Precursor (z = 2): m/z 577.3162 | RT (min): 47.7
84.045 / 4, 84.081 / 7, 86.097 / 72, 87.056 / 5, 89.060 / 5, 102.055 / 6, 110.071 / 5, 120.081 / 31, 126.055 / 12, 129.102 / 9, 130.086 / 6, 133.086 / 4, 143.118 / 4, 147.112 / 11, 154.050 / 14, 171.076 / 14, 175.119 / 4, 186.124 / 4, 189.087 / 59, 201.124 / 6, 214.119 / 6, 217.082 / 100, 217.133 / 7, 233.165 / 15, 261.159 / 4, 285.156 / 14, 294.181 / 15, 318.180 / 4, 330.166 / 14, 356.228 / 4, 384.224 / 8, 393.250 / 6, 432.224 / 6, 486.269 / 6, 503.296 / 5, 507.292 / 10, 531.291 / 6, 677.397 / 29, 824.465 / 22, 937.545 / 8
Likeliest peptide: SELFGINVFK (0.99)
Modified residues: none
Mass error: -0.1 ppm
Backbone bonds with an ion: 7 of 9
Assigned peaks: 84.045 [Imm-E-H2O] | 84.081 [Imm-K-NH3] | 86.097 [Imm-L/I] | 87.056 [Imm-N] | 102.055 [Imm-E] | 120.081 [Imm-F] | 129.102 [y1-H2O] | 130.086 [y1-NH3] | 147.112 [y1] | 186.124 [int(NV-CO)] | 189.087 [a2] | 214.119 [int(NV)] | 217.082 [b2] | 233.165 [int(LF-CO)] | 261.159 [int(LF)] | 285.156 [int(GIN)] | 294.181 [y2] | 318.180 [int(LFG)] | 330.166 [b3] | 384.224 [int(GINV)] | 393.250 [y3] | 432.224 [int(FGIN)] | 507.292 [y4] | 677.397 [y6] | 824.465 [y7] | 937.545 [y8]

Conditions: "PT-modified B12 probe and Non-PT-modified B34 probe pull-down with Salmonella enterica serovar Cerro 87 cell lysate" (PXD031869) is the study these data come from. In terms of species, the sample is from Salmonella enterica subsp. enterica serovar Cerro. Conditions of this sample: strain: Cerro 87; material: cell lysate pull-down; medium: LB; treatment: PT-modified DNA probe B12 pull-down. Digestion was done with trypsin. The mass spectrometer was Q Exactive.